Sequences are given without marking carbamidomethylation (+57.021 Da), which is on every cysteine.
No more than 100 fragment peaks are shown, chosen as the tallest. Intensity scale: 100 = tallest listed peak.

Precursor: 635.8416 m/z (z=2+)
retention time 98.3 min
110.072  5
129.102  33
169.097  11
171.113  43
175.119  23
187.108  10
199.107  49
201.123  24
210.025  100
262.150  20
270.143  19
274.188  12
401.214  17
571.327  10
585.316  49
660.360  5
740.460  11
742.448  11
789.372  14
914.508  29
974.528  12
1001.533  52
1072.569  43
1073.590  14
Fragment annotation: 175.119 = y1 | 742.448 = y7 | 914.508 = y9 | 1001.533 = y10 | 1072.569 = y11 | 585.316 = y12^2 | 199.107 = b2 | 270.143 = b3 | 171.113 = a2 | 169.097 = internal PA
Rank 1: TPASGDAQLAALR
Conf.: confident, 99%
Mods: none; Elemental formula: C53H91N17O19; Monoisotopic mass: 1269.6677 Da; Error: +0.7 ppm; Explained intensity: 53%; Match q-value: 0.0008; Measured neutral mass: 1269.669 Da

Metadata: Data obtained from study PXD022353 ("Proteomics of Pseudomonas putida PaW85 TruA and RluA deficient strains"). The material is from Pseudomonas putida KT2440. Sample conditions: strain: PaW85 (KT2440 isogenic); material: whole cells; genotype: wild type; medium: M9 glucose + casamino acids; time: mid-log phase. Proteins were proteolysed with trypsin. Instrument of acquisition: LTQ Orbitrap XL.